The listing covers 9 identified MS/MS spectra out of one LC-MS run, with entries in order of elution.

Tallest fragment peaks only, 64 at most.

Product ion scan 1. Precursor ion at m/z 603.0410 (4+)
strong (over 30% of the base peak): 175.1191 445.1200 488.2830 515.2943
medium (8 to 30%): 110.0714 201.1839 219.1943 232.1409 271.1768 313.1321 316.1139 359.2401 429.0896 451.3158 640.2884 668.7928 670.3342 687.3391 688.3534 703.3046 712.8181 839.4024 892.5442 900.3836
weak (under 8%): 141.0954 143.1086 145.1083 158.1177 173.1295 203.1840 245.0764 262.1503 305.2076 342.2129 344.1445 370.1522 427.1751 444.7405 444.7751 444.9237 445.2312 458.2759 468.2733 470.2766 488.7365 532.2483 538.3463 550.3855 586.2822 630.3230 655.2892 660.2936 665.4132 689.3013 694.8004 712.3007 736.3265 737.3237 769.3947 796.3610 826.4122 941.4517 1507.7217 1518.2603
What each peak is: 175.12 [y1]; 262.15 [y2]; 458.28 [y4]; 515.29 [y5]; 630.32 [y6]; 687.34 [y7]; 839.40 [b6]; 488.74 [b7^2]; 532.25 [b8^2]; 640.29 [b10^2]; 668.79 [b11^2]; 712.30 [b12^2]; 703.30 [b12-H2O^2]; 796.36 [b14-H2O^2]; 110.07 [Imm-H]; 305.21 [cleaved tag]; 688.35 [y7+i]
First choice: [iTRAQ8plex]-SSSGSEHSTDGSVSLGDGPVSR
Certainty: confident
Backbone bonds with an ion: 12 of 21; Neutral mass: 2408.135 Da

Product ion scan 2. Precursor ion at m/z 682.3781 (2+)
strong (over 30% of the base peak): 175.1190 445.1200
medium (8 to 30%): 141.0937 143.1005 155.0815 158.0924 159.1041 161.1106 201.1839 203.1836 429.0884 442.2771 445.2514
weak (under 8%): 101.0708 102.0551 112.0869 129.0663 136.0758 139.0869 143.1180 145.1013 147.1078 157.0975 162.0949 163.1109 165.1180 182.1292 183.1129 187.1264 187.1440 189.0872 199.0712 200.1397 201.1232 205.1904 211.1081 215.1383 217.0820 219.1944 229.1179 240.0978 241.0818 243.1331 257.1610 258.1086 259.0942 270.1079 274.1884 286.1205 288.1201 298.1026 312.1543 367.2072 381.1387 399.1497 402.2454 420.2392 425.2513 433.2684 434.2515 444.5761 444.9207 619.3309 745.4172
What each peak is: 175.12 [y1]; 274.19 [y2]; 402.25 [y3]; 745.42 [y6]; 433.27 [b1]; 619.33 [b3]; 158.09 [y1-NH3]; 257.16 [y2-NH3]; 101.07 [Imm-Q]; 102.06 [Imm-E]; 112.09 [Imm-R-NH3]
First choice: [iTRAQ8plex]-QADTLEQVR
Certainty: confident
Backbone bonds with an ion: 5 of 8; Neutral mass: 1362.742 Da

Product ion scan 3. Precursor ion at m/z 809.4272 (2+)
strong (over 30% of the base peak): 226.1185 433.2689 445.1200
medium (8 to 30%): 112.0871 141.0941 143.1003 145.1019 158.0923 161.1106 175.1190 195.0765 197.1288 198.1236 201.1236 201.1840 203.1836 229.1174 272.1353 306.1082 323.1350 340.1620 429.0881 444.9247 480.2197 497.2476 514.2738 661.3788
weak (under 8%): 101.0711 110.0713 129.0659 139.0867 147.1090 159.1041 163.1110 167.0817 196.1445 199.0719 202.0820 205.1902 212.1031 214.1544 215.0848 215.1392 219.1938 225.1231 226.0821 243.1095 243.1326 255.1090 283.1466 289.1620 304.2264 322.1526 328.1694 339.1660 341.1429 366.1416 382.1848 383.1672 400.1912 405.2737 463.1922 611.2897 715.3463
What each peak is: 175.12 [y1]; 289.16 [y2]; 514.27 [y4]; 715.35 [y6]; 433.27 [b1]; 661.38 [b3]; 158.09 [y1-NH3]; 272.14 [y2-NH3]; 400.19 [y3-NH3]; 497.25 [y4-NH3]; 611.29 [y5-NH3]; 405.27 [a1]; 340.16 [int NPQ]; 101.07 [Imm-Q]; 112.09 [Imm-R-NH3]
First choice: [iTRAQ8plex]-QIDLESNPQNR
Certainty: confident
Backbone bonds with an ion: 6 of 10; Neutral mass: 1616.840 Da

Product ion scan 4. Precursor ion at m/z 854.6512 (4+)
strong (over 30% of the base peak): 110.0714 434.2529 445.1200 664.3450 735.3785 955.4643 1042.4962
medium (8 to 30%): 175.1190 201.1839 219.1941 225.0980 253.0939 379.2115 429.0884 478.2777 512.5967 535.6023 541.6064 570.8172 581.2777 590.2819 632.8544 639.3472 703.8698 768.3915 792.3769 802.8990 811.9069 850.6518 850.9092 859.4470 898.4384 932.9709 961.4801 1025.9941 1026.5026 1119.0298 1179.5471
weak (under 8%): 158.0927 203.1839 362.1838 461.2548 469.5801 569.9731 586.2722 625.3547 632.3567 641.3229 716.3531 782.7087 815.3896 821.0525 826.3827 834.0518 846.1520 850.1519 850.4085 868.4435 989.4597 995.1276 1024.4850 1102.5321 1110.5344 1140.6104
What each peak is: 175.12 [y1]; 379.21 [y3]; 478.28 [y4]; 664.35 [y6]; 735.38 [y7]; 898.44 [y8]; 955.46 [y9]; 1042.50 [y10]; 1179.55 [y11]; 590.28 [y11^2]; 434.25 [b1]; 570.82 [b7^2]; 639.35 [b8^2]; 703.87 [b9^2]; 469.58 [b9^3]; 768.39 [b10^2]; 512.60 [b10^3]; 811.91 [b11^2]; 541.61 [b11^3]; 868.44 [b12^2]; 932.97 [b13^2]; 961.48 [b14^2]; 641.32 [b14^3]; 1025.99 [b15^2]; 1119.03 [b17^2]; 821.05 [b19^3]; 158.09 [y1-NH3]; 362.18 [y3-NH3]; 461.25 [y4-NH3]; 1024.49 [y10-H2O]; 581.28 [y11-H2O^2]; 802.90 [b11-H2O^2]; 859.45 [b12-H2O^2]; 1110.53 [b17-NH3^2]; 632.36 [a3]; 850.15 [prec-H2O^4]; 850.41 [prec-NH3^4]; 225.10 [int HS]; 253.09 [int DH]; 110.07 [Imm-H]; 850.65 [prec-NH3^4+i]; 850.91 [prec-NH3^4+2i]; 1026.50 [b15^2+i]
First choice: [iTRAQ8plex]-EPERPVQHEESIEGEADHSGYAGEVGFR
Certainty: fairly confident
Backbone bonds with an ion: 19 of 27; Neutral mass: 3414.576 Da

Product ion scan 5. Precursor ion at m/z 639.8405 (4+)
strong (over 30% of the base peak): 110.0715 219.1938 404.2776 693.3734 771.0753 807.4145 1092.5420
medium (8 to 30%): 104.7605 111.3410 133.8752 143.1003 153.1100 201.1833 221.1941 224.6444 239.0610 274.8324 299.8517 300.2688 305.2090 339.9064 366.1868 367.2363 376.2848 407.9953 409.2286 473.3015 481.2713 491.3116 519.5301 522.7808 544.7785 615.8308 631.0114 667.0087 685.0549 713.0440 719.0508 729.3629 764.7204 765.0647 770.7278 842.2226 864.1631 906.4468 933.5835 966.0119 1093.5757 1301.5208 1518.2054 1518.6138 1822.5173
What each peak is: 404.28 [b1]; 491.31 [b2]; 693.37 [b4]; 807.41 [b5]; 1092.54 [b8]; 729.36 [b11^2]; 473.30 [b2-H2O]; 376.28 [a1]; 110.07 [Imm-H]; 305.21 [cleaved tag]
First choice: [iTRAQ8plex]-VSSDNVADLHDK[iTRAQ8plex]YTSSIP
Certainty: fairly confident
Backbone bonds with an ion: 6 of 17; Neutral mass: 2555.333 Da

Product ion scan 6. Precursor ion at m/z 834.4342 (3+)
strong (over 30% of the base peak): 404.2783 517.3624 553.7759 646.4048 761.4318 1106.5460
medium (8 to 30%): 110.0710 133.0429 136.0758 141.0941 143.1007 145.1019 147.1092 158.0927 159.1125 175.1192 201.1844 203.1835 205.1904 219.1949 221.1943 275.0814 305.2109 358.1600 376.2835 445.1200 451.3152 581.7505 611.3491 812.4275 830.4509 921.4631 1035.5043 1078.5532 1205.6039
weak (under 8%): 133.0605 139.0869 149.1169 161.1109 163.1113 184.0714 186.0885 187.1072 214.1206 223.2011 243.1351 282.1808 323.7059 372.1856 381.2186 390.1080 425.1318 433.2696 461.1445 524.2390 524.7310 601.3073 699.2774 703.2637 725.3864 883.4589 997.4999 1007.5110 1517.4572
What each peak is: 451.32 [y1]; 611.35 [y2]; 725.39 [y3]; 812.43 [y4]; 883.46 [y5]; 997.50 [y6]; 404.28 [b1]; 517.36 [b2]; 646.40 [b3]; 761.43 [b4]; 921.46 [b5]; 1035.50 [b6]; 1106.55 [b7]; 1205.60 [b8]; 1078.55 [y7-H2O]; 376.28 [a1]; 1007.51 [a6]; 158.09 [int NA-CO]; 159.11 [int SV-CO]; 186.09 [int NA]; 187.11 [int SV]; 214.12 [int VN]; 243.14 [int LE]; 275.08 [int C[Carbamidomethyl]N]; 358.16 [int LED]; 372.19 [int SVNA]; 390.11 [int DC[Carbamidomethyl]N]; 461.14 [int DC[Carbamidomethyl]NA]; 133.04 [Imm-C(cam)]; 305.21 [cleaved tag]
First choice: [iTRAQ8plex]-VLEDC[Carbamidomethyl]NAVLSVNASNC[Carbamidomethyl]K[iTRAQ8plex]
Certainty: confident
Backbone bonds with an ion: 14 of 16; Neutral mass: 2500.281 Da

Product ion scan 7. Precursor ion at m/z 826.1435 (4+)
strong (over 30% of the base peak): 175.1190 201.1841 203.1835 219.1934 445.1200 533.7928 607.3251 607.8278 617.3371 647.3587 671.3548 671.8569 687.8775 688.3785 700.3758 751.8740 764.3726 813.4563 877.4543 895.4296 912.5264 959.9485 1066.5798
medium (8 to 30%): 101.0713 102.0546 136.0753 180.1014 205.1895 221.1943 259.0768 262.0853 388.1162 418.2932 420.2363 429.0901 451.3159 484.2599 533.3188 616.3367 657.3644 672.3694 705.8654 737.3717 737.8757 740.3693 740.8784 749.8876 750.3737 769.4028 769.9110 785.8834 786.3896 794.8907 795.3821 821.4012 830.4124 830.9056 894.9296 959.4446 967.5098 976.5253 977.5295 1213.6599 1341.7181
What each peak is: 175.12 [y1]; 617.34 [y6]; 764.37 [y7]; 877.45 [y8]; 976.53 [y9]; 420.24 [b1]; 967.51 [b5]; 484.26 [b5^2]; 1066.58 [b6]; 533.79 [b6^2]; 1213.66 [b7]; 607.33 [b7^2]; 1341.72 [b8]; 671.35 [b8^2]; 794.89 [b10^2]; 830.41 [b11^2]; 894.93 [b12^2]; 959.44 [b13^2]; 700.38 [y7-CH4SO]; 813.46 [y8-CH4SO]; 912.53 [y9-CH4SO]; 785.88 [b10-H2O^2]; 786.39 [b10-NH3^2]; 821.40 [b11-H2O^2]; 262.09 [int M[Oxidation]GG]; 101.07 [Imm-Q]; 102.05 [Imm-E]; 136.08 [Imm-Y]; 607.83 [b7^2+i]; 671.86 [b8^2+i]; 672.37 [b8^2+2i]; 795.38 [b10^2+i]; 830.91 [b11^2+i]; 895.43 [b12^2+i]; 959.95 [b13^2+i]; 977.53 [y9+i]
First choice: [iTRAQ8plex]-DRYVEVFQC[Carbamidomethyl]SAEEM[Oxidation]NFVLM[Oxidation]GGTLNR
Certainty: confident
Backbone bonds with an ion: 14 of 24; Neutral mass: 3300.545 Da

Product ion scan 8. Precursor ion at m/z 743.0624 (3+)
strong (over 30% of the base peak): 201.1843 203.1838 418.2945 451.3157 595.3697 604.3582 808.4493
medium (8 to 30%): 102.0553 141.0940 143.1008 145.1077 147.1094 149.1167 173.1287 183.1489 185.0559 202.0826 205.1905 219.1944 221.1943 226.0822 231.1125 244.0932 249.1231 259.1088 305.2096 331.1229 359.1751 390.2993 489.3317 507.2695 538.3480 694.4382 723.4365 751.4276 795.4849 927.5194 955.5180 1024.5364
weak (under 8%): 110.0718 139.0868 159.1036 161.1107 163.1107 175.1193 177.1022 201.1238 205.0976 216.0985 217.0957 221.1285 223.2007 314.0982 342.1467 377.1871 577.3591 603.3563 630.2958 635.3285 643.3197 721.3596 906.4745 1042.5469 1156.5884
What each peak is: 451.32 [y1]; 538.35 [y2]; 595.37 [y3]; 694.44 [y4]; 795.48 [y5]; 418.29 [b1]; 489.33 [b2]; 604.36 [b3]; 751.43 [b4]; 808.45 [b5]; 955.52 [b6]; 1042.55 [b7]; 1156.59 [b8]; 577.36 [y3-H2O]; 1024.54 [b7-H2O]; 390.30 [a1]; 723.44 [a4]; 927.52 [a6]; 173.13 [int TV-CO]; 177.10 [int FG-CO]; 201.12 [int TV]; 202.08 [int SN]; 205.10 [int FG]; 216.10 [int NE-CO]; 221.13 [int FT-CO]; 226.08 [int NE-H2O]; 231.11 [int FT-H2O]; 244.09 [int NE]; 249.12 [int FT]; 331.12 [int SNE]; 102.06 [Imm-E]; 305.21 [cleaved tag]
First choice: [iTRAQ8plex]-IADFGFSNEFTVGSK[iTRAQ8plex]
Certainty: confident
Backbone bonds with an ion: 13 of 14; Neutral mass: 2226.165 Da

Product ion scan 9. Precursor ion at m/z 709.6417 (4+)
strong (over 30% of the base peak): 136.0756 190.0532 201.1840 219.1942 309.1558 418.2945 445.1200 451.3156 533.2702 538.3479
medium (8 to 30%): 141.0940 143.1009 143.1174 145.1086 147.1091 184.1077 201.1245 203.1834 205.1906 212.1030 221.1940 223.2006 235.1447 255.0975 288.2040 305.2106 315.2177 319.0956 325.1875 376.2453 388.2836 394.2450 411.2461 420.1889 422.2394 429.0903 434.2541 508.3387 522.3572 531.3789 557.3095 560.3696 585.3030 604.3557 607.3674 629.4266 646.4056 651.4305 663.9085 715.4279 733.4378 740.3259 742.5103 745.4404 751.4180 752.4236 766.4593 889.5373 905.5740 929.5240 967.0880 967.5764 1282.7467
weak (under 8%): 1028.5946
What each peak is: 451.32 [y1]; 538.35 [y2]; 651.43 [y3]; 766.46 [y4]; 929.52 [y5]; 1028.59 [y6]; 967.09 [y11^2]; 190.05 [b1]; 319.10 [b2]; 740.33 [b6]; 255.10 [b2-CH4SO]; 309.16 [int PPN]; 325.19 [int PNL]; 422.24 [int PPNL]; 585.30 [int PPNLY]; 629.43 [int PVK[iTRAQ8plex]]; 742.51 [int PVK[iTRAQ8plex]L]; 905.57 [int PVK[iTRAQ8plex]LY]; 136.08 [Imm-Y]; 305.21 [cleaved tag]; 967.58 [y11^2+i]
First choice: [Acetyl]-M[Oxidation]EPPNLYPVK[iTRAQ8plex]LYVYDLSK[iTRAQ8plex]
Certainty: confident
Backbone bonds with an ion: 10 of 17; Neutral mass: 2834.538 Da

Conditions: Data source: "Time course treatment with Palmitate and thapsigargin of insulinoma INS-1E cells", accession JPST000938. The sample material stems from Rattus rattus. The sample: material: INS-1E insulinoma cells; strain: INS-1E. The proteins were cleaved with trypsin. Recorded with HCD fragmentation (instrument: LTQ Orbitrap Velos).